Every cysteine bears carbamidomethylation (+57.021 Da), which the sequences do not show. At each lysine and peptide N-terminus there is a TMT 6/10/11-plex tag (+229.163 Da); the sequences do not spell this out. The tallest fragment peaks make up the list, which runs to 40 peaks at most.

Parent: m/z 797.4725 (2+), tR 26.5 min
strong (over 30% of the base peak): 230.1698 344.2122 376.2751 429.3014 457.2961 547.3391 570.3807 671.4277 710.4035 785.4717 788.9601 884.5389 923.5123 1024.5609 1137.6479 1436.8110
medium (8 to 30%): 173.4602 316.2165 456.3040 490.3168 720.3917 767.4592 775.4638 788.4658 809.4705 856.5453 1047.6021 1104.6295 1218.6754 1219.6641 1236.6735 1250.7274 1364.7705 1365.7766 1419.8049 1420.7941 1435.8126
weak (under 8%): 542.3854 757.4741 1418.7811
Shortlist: {"NILTNVYGNK": "99%"}
Modified residues: only the fixed ones
Elemental formula: C66[13C]8H122N16[15N]2O20
Monoisotopic mass: 1592.9292 Da
Cleavages seen: 9 of 9
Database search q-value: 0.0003
Order taken from the database: none
Peak assignments: [(230.1698, "cleaved tag"), (316.2165, "a1"), (344.2122, "b1"), (376.2751, "y1"), (429.3014, "a2"), (457.2961, "b2"), (490.3168, "y2"), (542.3854, "a3"), (547.3391, "y3"), (570.3807, "b3"), (671.4277, "b4"), (710.4035, "y4"), (757.4741, "a5"), (767.4592, "b5-H2O"), (785.4717, "b5"), (788.4658, "prec-H2O++"), (788.9601, "prec-NH3++"), (809.4705, "y5"), (856.5453, "a6"), (884.5389, "b6"), (923.5123, "y6"), (1024.5609, "y7"), (1047.6021, "b7"), (1104.6295, "b8"), (1137.6479, "y8"), (1218.6754, "b9"), (1250.7274, "y9")]

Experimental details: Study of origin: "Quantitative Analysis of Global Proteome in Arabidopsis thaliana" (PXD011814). This one is from Arabidopsis thaliana. Quantitative proteomics of Arabidopsis thaliana seedlings comparing the gr1 mutant with wild type. Samples were TMT 6-plex labelled, pooled and fractionated by high pH reverse-phase HPLC, so each run is one fraction of the mixed sample. The sample: material: seedling. The protease used was trypsin. The measurements used Q Exactive as the mass spectrometer and HCD for fragmentation.